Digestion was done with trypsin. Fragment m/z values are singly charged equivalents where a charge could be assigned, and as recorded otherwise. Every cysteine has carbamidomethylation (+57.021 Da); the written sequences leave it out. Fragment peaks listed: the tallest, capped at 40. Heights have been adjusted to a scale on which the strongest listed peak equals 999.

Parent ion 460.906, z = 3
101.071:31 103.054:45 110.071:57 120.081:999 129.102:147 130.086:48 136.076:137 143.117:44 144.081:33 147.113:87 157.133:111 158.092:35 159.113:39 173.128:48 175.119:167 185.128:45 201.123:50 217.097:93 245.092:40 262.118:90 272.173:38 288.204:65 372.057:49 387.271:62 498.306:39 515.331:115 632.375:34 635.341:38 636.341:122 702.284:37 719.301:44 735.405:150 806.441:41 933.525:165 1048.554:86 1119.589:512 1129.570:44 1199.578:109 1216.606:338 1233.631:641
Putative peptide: FNADRFDQVIR
ID confidence: 0.99
Modifications: none
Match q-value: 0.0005
Explained peaks: {"immonium Q": 101.071, "immonium F": 120.081, "y1-NH3": 158.092, "y1": 175.119, "b2-NH3": 245.092, "b2": 262.118, "y2": 288.204, "y3": 387.271, "y4-NH3": 498.306, "y4": 515.331, "y7": 933.525, "y8": 1048.554, "y9": 1119.589, "y10-NH3": 1216.606, "y10": 1233.631}